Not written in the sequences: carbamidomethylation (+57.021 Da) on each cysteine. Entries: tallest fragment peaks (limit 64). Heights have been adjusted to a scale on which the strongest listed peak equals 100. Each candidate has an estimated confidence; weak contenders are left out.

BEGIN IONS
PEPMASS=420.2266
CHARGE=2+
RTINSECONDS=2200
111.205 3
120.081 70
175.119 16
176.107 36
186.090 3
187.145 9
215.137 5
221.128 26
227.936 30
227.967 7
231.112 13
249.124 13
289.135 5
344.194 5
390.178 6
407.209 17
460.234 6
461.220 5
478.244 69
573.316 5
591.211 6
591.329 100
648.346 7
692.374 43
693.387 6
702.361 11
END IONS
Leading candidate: FTLATMR
Conf.: very high
Modifications: none; Chemical formula: C37H62N10O10S; Mass error: +1.8 ppm; Explained intensity: 79%; Bond coverage: 5 of 6; Measured neutral mass: 838.439 Da; Residues whose order the peaks leave open: T5-M6
Explained peaks:
- 591.329: y5
- 120.081: imm(F)
- 478.244: y4
- 692.374: y6
- 221.128: a2
- 407.209: y3
- 175.119: y1
- 231.112: b2-H2O
- 249.124: b2
- 187.145: internal TL-CO
- 460.234: y4-H2O
- 390.178: y3-NH3
- 215.137: internal TL
- 289.135: y2-NH3
- 461.220: y4-NH3
- 344.194: b3-H2O
- 573.316: y5-H2O

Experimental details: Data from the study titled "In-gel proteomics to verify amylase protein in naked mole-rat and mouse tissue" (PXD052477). The study's record names Mus musculus and Heterocephalus glaber. Recorded for this sample: extract: in-gel tryptic digest. The proteins had been digested by trypsin. Instrument: Orbitrap Exploris 480, HCD.